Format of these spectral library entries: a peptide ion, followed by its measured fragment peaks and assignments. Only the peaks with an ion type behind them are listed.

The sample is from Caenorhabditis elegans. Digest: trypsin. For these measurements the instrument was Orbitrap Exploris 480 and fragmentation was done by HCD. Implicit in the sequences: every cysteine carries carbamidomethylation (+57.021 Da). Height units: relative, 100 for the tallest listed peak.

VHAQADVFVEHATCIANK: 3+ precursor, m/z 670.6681
120.080 34 immonium F
129.102 44 y1-H2O
130.086 11 y1-NH3
133.042 4 immonium C(cam)
147.112 24 y1
181.107 5 HA-CO internal
200.103 14 AQ internal
209.103 10 HA internal
209.139 24 a2
237.134 100 b2
244.127 6 y2-NH3
261.155 26 y2
271.139 5 AQA internal
286.139 4 ADV internal
308.170 30 b3
315.167 4 y3-NH3
332.194 16 y3
337.162 4 HAQ internal
386.165 9 AQAD internal
434.721 5 b8^2+
436.230 6 b4
457.728 13 y8^2+
507.268 4 b5
571.780 4 y10^2+
605.304 5 y5
617.306 5 b11^2+
622.294 16 b6
637.642 29 y17^3+
637.974 46 y17^3+ isotope
694.338 5 b13-H2O^2+
694.844 5 y12^2+
703.341 9 b13^2+
706.355 14 y6
721.358 20 b7
774.358 5 b14-H2O^2+
777.387 20 y7
783.350 8 b14^2+
787.878 7 y14^2+
788.381 9 y14^2+ isotope
842.909 4 y15-H2O^2+
843.397 11 y15-NH3^2+
850.432 7 b8-H2O
868.426 17 b8
887.433 29 y16^2+
914.446 20 y8
967.507 6 b9
1043.498 17 y9
1096.533 6 b10
1142.544 9 y10
1289.633 8 y11
1574.763 6 y14
Posterior probability: 99%

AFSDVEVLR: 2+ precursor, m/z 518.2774
120.080 100 immonium F
175.119 16 y1
191.117 82 a2
219.112 27 b2
387.267 16 y3
516.312 21 y4
615.379 32 y5
730.406 23 y6
817.432 86 y7
Posterior probability: 99%

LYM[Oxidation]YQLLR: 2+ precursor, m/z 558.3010
136.075 100 immonium Y
175.118 74 y1
249.158 74 a2
277.154 19 b2
288.201 16 y2
529.337 31 y4
692.403 77 y5
775.444 63 y6-CH4SO
839.439 39 y6
1002.505 24 y7
Posterior probability: 99%

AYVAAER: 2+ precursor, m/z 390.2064
136.075 100 immonium Y
143.117 5 VA-CO internal
158.092 4 y1-NH3
171.113 6 VA internal
175.118 32 y1
201.086 2 AE internal
207.112 91 a2
235.107 33 b2
287.135 3 y2-NH3
304.156 2 y2
334.177 3 b3
375.196 20 y3
429.210 3 y4-NH3
446.234 79 y4
528.270 4 y5-NH3
545.301 96 y5
708.365 7 y6
Posterior probability: 99%